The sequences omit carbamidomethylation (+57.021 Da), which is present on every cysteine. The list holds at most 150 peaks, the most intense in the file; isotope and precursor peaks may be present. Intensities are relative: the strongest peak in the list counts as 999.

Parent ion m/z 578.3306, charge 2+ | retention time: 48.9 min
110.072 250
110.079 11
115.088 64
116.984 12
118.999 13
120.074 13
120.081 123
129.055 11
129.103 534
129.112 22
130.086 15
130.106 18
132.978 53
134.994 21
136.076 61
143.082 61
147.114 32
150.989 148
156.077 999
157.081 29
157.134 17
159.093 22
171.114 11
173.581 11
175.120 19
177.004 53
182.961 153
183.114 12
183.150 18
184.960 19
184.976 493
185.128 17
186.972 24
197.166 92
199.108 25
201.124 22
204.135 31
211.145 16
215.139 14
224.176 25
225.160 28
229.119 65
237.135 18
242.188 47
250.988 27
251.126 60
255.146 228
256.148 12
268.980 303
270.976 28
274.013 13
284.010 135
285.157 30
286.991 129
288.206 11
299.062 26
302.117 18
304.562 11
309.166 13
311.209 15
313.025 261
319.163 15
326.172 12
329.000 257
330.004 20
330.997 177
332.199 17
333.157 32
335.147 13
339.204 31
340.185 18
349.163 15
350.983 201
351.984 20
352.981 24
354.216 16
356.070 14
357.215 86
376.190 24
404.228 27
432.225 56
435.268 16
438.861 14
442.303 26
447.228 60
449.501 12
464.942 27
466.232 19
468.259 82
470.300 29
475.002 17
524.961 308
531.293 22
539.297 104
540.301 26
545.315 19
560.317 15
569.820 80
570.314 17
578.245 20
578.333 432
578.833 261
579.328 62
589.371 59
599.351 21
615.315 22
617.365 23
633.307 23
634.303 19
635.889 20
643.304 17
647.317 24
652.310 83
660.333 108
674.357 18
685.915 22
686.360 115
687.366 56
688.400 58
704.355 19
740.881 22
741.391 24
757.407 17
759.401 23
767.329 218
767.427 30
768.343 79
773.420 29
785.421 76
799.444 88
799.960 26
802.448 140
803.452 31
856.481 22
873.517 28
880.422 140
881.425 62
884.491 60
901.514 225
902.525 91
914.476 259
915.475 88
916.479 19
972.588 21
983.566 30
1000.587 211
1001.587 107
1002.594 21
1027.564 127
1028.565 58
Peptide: KLDLFANVVH
Confidence: high, 99%
Formula: C54H86N14O14
Mass error: +1.6 ppm
Matched intensity: 48%
Bond coverage: 9 of 9
Species: Homo sapiens
Observed mass: 1154.647 Da
Assigned peaks: 156.077 = y1; 578.333 = precursor^2+; 578.833 = precursor^2+ iso1; 914.476 = y8; 110.072 = immonium H; 255.146 = y2; 901.514 = b8; 1000.587 = b9; 802.448 = b7; 1027.564 = y9; 120.081 = immonium F; 686.360 = y6; 1001.587 = b9 iso1; 539.297 = y5; 902.525 = b8 iso1; 799.444 = y7; 915.475 = y8 iso1; 357.215 = b3; 468.259 = y4; 569.820 = precursor-NH3^2+; 785.421 = b7-NH3; 884.491 = b8-NH3; 447.228 = int(DLFA); 589.371 = a5; 1028.565 = y9 iso1; 688.400 = b6; 432.225 = int(FANV); 687.366 = y6 iso1; 242.188 = b2; 333.157 = int(FAN); 339.204 = b3-H2O; 803.452 = b7 iso1; 285.157 = int(ANV); 983.566 = b9-NH3; 157.081 = y1 iso1; 470.300 = b4; 225.160 = b2-NH3; 873.517 = a8; 442.303 = a4; 540.301 = y5 iso1; 224.176 = b2-H2O; 376.190 = int(DLF); 617.365 = b5; 972.588 = a9; 599.351 = b5-H2O; 1002.594 = b9 iso2; 916.479 = y8 iso2; 237.135 = y2-H2O; 340.185 = b3-NH3; 332.199 = int(LFA); 354.216 = y3; 256.148 = y2 iso1

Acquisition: The sample was sourced from Homo sapiens. Fragmentation technique: HCD.